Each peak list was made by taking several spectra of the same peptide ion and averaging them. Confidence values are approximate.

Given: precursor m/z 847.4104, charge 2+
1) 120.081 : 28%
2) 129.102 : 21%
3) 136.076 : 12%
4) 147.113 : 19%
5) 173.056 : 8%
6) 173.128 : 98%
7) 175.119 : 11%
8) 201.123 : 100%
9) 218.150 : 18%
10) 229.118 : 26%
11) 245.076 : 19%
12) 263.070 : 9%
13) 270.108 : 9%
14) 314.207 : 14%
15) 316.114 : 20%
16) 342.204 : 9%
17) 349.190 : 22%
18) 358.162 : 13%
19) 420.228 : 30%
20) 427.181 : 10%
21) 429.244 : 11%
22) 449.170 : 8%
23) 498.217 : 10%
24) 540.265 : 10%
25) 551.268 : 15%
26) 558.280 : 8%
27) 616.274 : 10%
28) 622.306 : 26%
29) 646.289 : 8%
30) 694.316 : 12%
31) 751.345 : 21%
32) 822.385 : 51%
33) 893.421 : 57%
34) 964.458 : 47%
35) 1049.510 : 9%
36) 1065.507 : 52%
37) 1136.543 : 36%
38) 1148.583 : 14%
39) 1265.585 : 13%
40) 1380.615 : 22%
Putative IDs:
  SLLDEATAAAEAMAMAK 99%
Formula: C70H120N18O26S2
Calculated monoisotopic mass: 1692.8063 Da
Bonds covered: 15 of 16
Organism: Escherichia coli
Peaks accounted for: [(129.10, "y1-H2O+"), (147.11, "y1+"), (173.13, "a2+"), (201.12, "b2+"), (218.15, "y2+"), (229.12, "int. LD"), (245.08, "int. DE"), (314.21, "b3+"), (316.11, "int. DEA"), (342.20, "int. LLD"), (349.19, "y3+"), (358.16, "int. LDE"), (420.23, "y4+"), (540.27, "b5-H2O+"), (551.27, "y5+"), (558.28, "b5+"), (622.31, "y6+"), (751.35, "y7+"), (822.39, "y8+"), (893.42, "y9+"), (964.46, "y10+"), (1065.51, "y11+"), (1136.54, "y12+"), (1265.59, "y13+"), (1380.62, "y14+")]

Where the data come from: The material is from Escherichia coli. The experiment used HCD for fragmentation.